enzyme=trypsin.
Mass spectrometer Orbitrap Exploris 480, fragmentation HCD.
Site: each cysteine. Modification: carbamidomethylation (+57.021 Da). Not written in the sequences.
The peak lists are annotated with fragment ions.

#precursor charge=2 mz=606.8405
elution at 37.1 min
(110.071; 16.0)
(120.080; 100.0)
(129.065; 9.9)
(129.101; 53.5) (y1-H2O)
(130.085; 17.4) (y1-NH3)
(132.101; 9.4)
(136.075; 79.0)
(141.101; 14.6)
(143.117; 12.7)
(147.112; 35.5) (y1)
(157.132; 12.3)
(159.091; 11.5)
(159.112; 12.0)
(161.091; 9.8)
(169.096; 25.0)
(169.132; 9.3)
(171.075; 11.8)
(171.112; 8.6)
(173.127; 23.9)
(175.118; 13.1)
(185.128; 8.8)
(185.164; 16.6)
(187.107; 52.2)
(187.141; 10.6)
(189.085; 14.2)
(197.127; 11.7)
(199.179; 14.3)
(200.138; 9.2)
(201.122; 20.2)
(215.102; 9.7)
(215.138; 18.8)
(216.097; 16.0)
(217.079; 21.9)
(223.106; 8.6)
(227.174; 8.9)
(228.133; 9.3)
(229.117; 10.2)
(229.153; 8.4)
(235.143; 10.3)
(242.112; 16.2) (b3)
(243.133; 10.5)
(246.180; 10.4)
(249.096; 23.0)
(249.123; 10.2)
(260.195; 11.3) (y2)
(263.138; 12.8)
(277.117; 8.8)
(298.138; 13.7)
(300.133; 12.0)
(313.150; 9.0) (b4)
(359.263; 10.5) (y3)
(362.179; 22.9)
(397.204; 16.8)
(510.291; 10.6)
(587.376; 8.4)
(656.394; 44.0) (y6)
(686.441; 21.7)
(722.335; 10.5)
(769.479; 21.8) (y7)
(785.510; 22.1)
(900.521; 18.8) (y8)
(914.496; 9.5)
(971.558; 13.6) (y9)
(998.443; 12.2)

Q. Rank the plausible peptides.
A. SGPAMLPAEVLK
Est. probability: 0.99